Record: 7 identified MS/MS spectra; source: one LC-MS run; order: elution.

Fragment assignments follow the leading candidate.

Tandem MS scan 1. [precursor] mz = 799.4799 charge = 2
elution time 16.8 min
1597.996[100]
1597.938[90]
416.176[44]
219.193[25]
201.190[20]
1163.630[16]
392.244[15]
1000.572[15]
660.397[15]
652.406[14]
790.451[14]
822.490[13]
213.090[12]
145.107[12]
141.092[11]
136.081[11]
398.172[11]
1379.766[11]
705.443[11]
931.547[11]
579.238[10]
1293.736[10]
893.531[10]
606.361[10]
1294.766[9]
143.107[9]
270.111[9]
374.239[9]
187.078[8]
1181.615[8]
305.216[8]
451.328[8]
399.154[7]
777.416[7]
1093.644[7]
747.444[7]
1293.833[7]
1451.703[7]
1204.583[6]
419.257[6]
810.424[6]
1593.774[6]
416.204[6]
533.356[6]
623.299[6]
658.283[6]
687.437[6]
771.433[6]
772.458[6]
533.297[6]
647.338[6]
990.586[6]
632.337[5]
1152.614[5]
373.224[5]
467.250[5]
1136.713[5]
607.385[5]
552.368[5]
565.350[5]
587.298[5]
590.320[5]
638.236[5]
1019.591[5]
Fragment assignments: b1+ at 392.24, y2+ at 565.35, b4-H2O+ at 687.44, b4+ at 705.44, y5+ at 822.49, y6+ at 893.53, y8+ at 1093.64
Peptide candidates:
1. (itraq8)-SLTVAGISNK(itraq8) (prob. 90%)
Molecular formula: C56[13C]14H124N18[15N]2O21 | Matched intensity: 9% | Cleavages seen: 5 of 9 | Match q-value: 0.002 | Protein: Anticodon-binding domain-containing protein (Ahy_A04g017085, A0A445D9X3) | Location: 173-182

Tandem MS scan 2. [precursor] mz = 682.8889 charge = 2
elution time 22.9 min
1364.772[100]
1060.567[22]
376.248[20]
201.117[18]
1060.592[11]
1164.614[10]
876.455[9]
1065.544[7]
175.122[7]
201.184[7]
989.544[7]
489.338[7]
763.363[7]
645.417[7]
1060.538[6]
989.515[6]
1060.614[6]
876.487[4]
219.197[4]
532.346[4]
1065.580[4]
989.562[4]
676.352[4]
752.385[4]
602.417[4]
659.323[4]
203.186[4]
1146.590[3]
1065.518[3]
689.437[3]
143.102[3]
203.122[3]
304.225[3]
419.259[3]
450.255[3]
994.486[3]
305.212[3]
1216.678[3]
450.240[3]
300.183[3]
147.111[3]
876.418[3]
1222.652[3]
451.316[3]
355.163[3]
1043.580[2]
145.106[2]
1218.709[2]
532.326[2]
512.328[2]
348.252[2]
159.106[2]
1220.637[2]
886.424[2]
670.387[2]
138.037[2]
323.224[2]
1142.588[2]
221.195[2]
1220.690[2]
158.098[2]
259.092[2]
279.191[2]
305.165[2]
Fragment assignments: y1+ at 175.12, y2-NH3+ at 305.17, tag ion at 305.21, a1+ at 348.25, internal PEQ at 355.16, b1+ at 376.25, y3+ at 450.24, b2+ at 489.34, b3+ at 602.42, y5-NH3+ at 659.32, y5+ at 676.35, b4+ at 689.44, y6+ at 763.36, y7+ at 876.46, y8+ at 989.54, prec+ at 1364.77
Peptide candidates:
1. (itraq8)-AILSPEQFR (prob. 99%)
Molecular formula: C55[13C]7H101N16[15N]O17 | Matched intensity: 47% | Cleavages seen: 6 of 8 | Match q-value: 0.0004

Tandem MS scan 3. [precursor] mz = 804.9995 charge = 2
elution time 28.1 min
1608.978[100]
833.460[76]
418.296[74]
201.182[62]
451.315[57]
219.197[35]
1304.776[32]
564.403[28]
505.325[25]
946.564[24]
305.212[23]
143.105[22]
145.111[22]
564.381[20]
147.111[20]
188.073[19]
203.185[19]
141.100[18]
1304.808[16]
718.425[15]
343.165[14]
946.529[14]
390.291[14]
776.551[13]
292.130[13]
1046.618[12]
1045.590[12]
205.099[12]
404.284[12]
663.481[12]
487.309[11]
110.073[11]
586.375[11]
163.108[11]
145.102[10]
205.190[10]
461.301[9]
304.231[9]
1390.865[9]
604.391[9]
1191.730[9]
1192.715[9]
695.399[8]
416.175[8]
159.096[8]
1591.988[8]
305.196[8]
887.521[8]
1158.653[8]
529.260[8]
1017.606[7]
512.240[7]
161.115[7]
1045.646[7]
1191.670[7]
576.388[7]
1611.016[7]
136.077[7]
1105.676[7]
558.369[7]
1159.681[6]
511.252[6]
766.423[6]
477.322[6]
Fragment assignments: tag ion at 305.21, internal SVND at 416.18, b1+ at 418.30, y1+ at 451.32, b2-H2O+ at 487.31, b2+ at 505.33, y2+ at 564.40, b3-H2O+ at 586.38, b3+ at 604.39, y3+ at 663.48, y4+ at 776.55, b5+ at 833.46, b6+ at 946.56, y8+ at 1191.73
Peptide candidates:
1. (itraq8)-ISVNDLVIK(itraq8) (prob. 99%)
Molecular formula: C59[13C]14H129N17[15N]2O20 | Matched intensity: 34% | Cleavages seen: 7 of 8 | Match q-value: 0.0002

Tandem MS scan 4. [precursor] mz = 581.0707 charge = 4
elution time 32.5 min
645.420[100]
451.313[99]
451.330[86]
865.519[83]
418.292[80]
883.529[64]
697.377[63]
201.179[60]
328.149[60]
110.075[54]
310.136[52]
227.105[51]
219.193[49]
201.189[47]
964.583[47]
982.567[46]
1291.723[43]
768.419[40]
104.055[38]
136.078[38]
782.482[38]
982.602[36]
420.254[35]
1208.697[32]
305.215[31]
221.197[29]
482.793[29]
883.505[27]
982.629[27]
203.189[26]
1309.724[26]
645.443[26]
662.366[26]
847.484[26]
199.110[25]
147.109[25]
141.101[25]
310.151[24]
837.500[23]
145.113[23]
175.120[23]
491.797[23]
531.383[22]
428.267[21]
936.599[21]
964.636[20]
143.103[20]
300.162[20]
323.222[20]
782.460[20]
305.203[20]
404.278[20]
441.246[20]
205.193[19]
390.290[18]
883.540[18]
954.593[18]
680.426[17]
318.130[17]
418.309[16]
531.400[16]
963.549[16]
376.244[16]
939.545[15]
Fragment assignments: immonium M at 104.06, internal PET-H2O at 310.14, internal PET at 328.15, b1+ at 418.29, y1+ at 451.31, b6-H2O++ at 482.79, b6++ at 491.80, b2+ at 531.38, b3+ at 645.42, y3+ at 697.38, y4+ at 768.42, b4+ at 782.48, b5-H2O+ at 865.52, b5+ at 883.53, a6+ at 954.59, b6-H2O+ at 964.58, b6+ at 982.60, b8+ at 1208.70, b9-H2O+ at 1291.72, b9+ at 1309.72
Peptide candidates:
1. (itraq8)-IINHTVPETLMADMK(itraq8) (prob. 99%)
Molecular formula: C88[13C]14H173N25[15N]2O29S2 | Matched intensity: 45% | Cleavages seen: 11 of 14 | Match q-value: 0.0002

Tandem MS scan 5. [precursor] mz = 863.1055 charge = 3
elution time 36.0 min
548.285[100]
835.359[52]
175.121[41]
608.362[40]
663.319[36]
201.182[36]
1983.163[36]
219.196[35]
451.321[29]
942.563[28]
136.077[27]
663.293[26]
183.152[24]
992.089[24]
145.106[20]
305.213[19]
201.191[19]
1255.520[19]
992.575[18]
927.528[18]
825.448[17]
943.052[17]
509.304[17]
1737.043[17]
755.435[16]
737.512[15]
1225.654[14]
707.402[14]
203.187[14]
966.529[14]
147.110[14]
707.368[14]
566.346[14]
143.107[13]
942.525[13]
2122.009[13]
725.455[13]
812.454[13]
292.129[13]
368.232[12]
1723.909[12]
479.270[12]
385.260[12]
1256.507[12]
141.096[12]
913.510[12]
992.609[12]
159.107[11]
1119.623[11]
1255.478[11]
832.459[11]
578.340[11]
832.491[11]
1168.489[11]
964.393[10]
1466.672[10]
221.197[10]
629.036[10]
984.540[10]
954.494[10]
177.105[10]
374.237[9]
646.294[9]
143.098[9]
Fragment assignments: immonium Y at 136.08, tag ion at 305.21, y1+ at 451.32, b2+ at 509.30, y2+ at 566.35, b3+ at 608.36, b4+ at 755.44, b5+ at 812.45, y5+ at 825.45, b6+ at 913.51, y6+ at 954.49, b7-H2O+ at 966.53, b7+ at 984.54, b10-H2O+ at 1225.65
Peptide candidates:
1. (itraq8)-GFVFGTATSAYQVEGMADK(itraq8) (prob. 99%)
Molecular formula: C102[13C]14H179N27[15N]2O35S | Matched intensity: 21% | Cleavages seen: 10 of 18 | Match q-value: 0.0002 | Protein: Beta-glucosidase (Ahy_B05g075276, A0A444Z0X0) | Location: 52-70

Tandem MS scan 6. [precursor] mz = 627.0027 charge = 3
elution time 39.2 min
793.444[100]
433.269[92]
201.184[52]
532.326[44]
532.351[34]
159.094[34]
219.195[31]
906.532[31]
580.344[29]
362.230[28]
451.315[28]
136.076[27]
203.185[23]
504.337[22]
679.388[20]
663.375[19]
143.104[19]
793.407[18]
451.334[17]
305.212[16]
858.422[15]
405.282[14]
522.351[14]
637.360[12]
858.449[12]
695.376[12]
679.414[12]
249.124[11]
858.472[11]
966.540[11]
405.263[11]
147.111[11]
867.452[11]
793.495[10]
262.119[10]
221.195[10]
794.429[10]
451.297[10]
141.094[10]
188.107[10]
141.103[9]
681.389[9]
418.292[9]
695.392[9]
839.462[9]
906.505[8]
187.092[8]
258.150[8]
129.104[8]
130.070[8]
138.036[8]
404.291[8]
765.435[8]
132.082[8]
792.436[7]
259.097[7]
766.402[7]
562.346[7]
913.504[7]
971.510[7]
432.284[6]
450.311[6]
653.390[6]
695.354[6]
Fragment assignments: immonium W at 159.09, tag ion at 305.21, a1+ at 405.28, b1+ at 433.27, y1+ at 451.32, y2+ at 522.35, b2+ at 580.34, a3+ at 653.39, b3-H2O+ at 663.38, b3+ at 681.39, b4+ at 867.45, y5+ at 913.50, b5+ at 966.54
Peptide candidates:
1. (itraq8)-QFTWVFEDAK(itraq8) (prob. 99%)
Molecular formula: C75[13C]14H131N19[15N]2O23 | Matched intensity: 27% | Cleavages seen: 7 of 9 | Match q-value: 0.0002

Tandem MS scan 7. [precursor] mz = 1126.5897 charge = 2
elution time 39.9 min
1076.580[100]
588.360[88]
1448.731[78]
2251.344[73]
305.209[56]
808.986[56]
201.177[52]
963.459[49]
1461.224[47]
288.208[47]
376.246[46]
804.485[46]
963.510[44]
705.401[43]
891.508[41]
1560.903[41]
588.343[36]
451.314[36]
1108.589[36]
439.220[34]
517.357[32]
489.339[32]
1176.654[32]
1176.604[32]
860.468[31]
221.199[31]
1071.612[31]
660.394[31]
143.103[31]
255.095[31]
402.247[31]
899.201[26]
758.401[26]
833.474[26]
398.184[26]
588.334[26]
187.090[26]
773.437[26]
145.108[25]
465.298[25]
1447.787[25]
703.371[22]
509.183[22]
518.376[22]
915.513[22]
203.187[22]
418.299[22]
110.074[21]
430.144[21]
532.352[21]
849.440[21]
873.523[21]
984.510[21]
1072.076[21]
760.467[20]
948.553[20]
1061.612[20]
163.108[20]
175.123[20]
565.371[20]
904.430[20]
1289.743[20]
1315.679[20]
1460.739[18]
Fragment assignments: b1+ at 376.25, y4+ at 402.25, b2+ at 489.34, y6+ at 588.34, y7+ at 703.37, b4+ at 705.40, b5+ at 804.49, b6+ at 891.51, b8+ at 1061.61, y10+ at 1076.58, b9+ at 1176.65, b10+ at 1289.74, y14+ at 1448.73
Peptide candidates:
1. (itraq8)-ALSEVSGIDLPYDSVGAVR (prob. 99%)
Molecular formula: C92[13C]7H162N25[15N]O33 | Matched intensity: 26% | Cleavages seen: 11 of 18 | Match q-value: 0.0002 | Protein: NADH dehydrogenase [ubiquinone] iron-sulfur protein 1, mitochondrial (Ahy_B03g062966, A0A444ZVU5) | Location: 571-589

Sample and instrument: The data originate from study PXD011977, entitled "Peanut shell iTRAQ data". The sample was prepared from Arachis hypogaea. Experimental condition: run type: fraction series; material: shell; extract: high-pH reversed-phase peptide fraction; itraq channels: mixed treatment conditions. Enzyme: trypsin. The instrument was TripleTOF 5600.